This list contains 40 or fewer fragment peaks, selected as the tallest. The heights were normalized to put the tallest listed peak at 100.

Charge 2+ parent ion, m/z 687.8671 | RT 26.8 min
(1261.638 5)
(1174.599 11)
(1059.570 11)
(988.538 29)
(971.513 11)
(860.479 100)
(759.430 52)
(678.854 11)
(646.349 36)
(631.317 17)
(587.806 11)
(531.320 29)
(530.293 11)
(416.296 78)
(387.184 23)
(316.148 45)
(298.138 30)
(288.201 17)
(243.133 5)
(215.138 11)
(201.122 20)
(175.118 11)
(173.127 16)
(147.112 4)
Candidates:
- LSDAQTIDDLRK (firm, 99%)
Modified residues: none
Chemical formula: C57H99N17O22
Theoretical neutral mass: 1373.7151 Da
Bonds covered: 10 of 11
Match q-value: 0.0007
Precursor neutral mass: 1373.720 Da
Order not shown by the fragments: L10-R11
Peak identities:
| m/z | ion |
|---|---|
| 147.112 | y1 |
| 173.127 | a2 |
| 201.122 | b2 |
| 215.138 | int(TI) |
| 298.138 | b3-H2O |
| 316.148 | b3 |
| 387.184 | b4 |
| 416.296 | y3 |
| 530.293 | y9^2+ |
| 531.320 | y4 |
| 587.806 | y10^2+ |
| 631.317 | y11^2+ |
| 646.349 | y5 |
| 678.854 | p-H2O^2+ |
| 759.430 | y6 |
| 860.479 | y7 |
| 971.513 | y8-NH3 |
| 988.538 | y8 |
| 1059.570 | y9 |
| 1174.599 | y10 |
| 1261.638 | y11 |

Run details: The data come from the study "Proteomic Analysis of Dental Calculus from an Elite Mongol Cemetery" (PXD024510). Recorded for this sample: organism: Homo sapiens; material: dental calculus (archaeological); extract: SP3 protein extraction, trypsin digest. Digestion was done with trypsin. Instrument used: Q Exactive.